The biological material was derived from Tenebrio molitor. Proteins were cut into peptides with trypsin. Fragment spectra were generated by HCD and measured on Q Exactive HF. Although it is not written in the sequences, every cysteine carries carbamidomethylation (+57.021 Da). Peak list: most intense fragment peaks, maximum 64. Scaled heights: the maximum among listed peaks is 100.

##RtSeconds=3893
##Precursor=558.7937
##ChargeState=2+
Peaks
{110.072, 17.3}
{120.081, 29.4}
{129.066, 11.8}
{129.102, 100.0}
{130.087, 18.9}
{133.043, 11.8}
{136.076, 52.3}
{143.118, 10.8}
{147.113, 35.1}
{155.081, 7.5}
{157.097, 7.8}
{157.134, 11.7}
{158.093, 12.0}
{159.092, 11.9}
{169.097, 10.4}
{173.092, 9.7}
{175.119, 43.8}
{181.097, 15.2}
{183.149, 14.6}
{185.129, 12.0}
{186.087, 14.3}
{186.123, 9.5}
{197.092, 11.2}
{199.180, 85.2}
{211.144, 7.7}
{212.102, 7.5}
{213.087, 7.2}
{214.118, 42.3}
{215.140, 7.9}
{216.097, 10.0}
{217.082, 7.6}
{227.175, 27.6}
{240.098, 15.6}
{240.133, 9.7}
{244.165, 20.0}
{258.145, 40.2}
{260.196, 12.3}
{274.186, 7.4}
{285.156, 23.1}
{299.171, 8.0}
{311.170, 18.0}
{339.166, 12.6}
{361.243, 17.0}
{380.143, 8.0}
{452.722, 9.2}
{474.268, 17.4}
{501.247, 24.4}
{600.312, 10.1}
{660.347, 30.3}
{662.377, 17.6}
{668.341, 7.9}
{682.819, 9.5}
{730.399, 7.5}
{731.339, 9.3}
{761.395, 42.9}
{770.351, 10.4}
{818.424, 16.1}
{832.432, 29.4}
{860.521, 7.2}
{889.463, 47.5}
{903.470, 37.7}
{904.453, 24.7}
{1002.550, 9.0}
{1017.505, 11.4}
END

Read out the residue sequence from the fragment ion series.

The precursor's neutral mass is 1115.573 Da, given m/z 558.7937 and charge 2+.

y-ion ladder, read starting at the C-terminus, from H2O plus a proton (19.018):
y1 175.119: +156.101 = R
y(n) 474.268: +299.149 = a gap (could be L/I + W, in either order)
y(n) 660.347: +186.079 = W
y(n) 761.395: +101.048 = T
y(n) 832.432: +71.037 = A
y(n) 903.470: +71.038 = A
y(n) 1017.505: +114.035 = N
Last y ion to whole peptide (MH+): 99.08 = V

b ladder, read from the N-terminal end, beginning with a proton (1.007):
b2 214.118: +213.111 = a gap (could be G + R, or N + V, in either order)
b3 285.156: +71.038 = A

These steps get as far as VNAATW[gap 299.149]R, leaving the gaps open.

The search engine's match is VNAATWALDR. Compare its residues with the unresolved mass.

The gap of 299.149 is ALD, calculated 299.148.
Peptide mass: 1115.572 Da (calculated).

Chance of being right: 0.99
Fragment ions:
mz,ion
175.119,y1
474.268,y4
660.347,y5
761.395,y6
832.432,y7
903.470,y8
1017.505,y9
214.118,b2
285.156,b3
158.093,y1-NH3
197.092,b2-NH3
339.166,b4-NH3
186.123,a2
159.092,immonium W